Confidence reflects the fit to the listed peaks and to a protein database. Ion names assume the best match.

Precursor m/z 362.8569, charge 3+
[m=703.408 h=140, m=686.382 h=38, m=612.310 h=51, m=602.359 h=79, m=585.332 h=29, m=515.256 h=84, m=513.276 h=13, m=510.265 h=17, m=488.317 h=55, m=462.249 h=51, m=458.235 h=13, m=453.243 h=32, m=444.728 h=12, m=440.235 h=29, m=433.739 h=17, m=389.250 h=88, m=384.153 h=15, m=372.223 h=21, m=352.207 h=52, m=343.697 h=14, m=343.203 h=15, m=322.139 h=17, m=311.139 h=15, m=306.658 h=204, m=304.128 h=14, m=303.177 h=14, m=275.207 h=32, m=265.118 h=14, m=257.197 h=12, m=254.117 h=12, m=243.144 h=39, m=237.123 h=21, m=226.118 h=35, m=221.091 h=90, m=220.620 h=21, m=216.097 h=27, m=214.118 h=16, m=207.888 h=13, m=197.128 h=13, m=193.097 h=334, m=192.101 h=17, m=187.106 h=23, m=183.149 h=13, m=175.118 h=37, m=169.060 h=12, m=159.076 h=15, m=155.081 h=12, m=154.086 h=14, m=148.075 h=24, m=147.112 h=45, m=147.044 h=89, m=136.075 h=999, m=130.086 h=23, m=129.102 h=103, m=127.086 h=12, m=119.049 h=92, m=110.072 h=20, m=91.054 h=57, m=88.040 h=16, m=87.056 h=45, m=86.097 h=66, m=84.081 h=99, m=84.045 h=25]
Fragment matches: 147.112 y1+ +K, 275.207 y2+ +K, 389.250 y3+ +N, 488.317 y4+ +V, 602.359 y5+ +N, 703.408 y6+ +T, 352.207 y6++, 433.739 y7++ +Y, 462.249 y8++ +G, 221.091 b2+ +YG, 384.153 b3+ +Y, 129.102 y1-H2O+, 130.086 y1-NH3+, 257.197 y2-H2O+, 372.223 y3-NH3+, 585.332 y5-NH3+, 686.382 y6-NH3+, 343.203 y6-H2O++, 343.697 y6-NH3++, 453.243 y8-H2O++, 193.097 a2+, 214.118 internal NV, 216.097 internal TN, 237.123 internal YT-CO, 243.144 internal NK, 265.118 internal YT, 304.128 internal GYT-H2O, 322.139 internal GYT, 84.081 K-NH3 immonium, 87.056 N immonium, 136.075 Y immonium
Ranked matches:
  YGYTNVNKK 99%
Mods: none
Calculated mass: 1085.5506 Da
Mass error: -1.6 ppm
Explained intensity: 70%
Cleavages seen: 8 of 8
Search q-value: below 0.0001
Protein match: Ykud domain-containing protein (RAM_02320, A0A9R0NQX6)
Location: 302-310
Species: Amycolatopsis mediterranei

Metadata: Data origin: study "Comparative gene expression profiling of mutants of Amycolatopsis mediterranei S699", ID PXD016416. Sample: Amycolatopsis mediterranei S699. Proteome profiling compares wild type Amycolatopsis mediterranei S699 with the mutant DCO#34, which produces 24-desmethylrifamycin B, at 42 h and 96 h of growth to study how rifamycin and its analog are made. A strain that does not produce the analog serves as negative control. Experimental condition: material: cells. Digestion was done with trypsin. Measurements were performed with Q Exactive as the instrument.